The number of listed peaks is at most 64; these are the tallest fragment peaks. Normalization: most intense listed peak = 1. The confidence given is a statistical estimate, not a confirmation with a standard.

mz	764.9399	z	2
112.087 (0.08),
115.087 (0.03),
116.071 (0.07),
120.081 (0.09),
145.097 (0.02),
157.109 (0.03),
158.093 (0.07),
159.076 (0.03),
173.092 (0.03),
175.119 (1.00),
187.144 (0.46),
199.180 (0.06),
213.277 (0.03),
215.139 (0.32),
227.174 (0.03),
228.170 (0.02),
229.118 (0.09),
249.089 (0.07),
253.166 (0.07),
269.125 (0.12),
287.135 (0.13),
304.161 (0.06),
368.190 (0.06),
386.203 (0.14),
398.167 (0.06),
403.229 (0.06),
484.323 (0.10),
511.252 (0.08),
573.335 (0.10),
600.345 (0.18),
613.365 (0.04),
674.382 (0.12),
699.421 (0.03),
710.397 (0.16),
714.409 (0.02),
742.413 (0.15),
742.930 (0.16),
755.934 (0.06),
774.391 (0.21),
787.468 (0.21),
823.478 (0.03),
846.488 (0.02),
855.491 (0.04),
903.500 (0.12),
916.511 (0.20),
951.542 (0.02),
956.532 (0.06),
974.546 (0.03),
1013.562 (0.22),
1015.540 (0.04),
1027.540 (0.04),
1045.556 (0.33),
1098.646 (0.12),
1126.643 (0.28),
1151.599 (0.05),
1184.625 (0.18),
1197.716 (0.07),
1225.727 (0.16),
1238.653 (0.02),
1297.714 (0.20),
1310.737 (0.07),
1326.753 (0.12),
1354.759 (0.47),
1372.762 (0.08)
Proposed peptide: TIIREELTGIVER (confidence 99%)
Formula: C66H117N19O22; Calculated monoisotopic mass: 1527.8621 Da; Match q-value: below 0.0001; Observed mass: 1527.865 Da
Assignments: 112.087 -> immonium R-17, 157.109 -> y1-18, 158.093 -> y1-17, 159.076 -> internal-TG, 175.119 -> y1, 187.144 -> a2, 199.180 -> internal-II-28, 215.139 -> b2, 227.174 -> internal-II, 229.118 -> internal-VE, 287.135 -> y2-17, 304.161 -> y2, 386.203 -> y3-17, 403.229 -> y3, 484.323 -> b4, 573.335 -> y5, 613.365 -> b5, 674.382 -> y6, 714.409 -> y12^2, 742.413 -> b6, 755.934 -> p-18^2, 787.468 -> y7, 855.491 -> b7, 916.511 -> y8, 956.532 -> b8, 1013.562 -> b9, 1027.540 -> y9-18, 1045.556 -> y9, 1098.646 -> a10, 1126.643 -> b10, 1184.625 -> y10-17, 1197.716 -> a11, 1225.727 -> b11, 1297.714 -> y11-17, 1354.759 -> b12

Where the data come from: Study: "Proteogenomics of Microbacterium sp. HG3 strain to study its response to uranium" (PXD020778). The sample was sourced from Microbacterium sp. Proteolysis: trypsin. Note that the instrument was Q Exactive HF.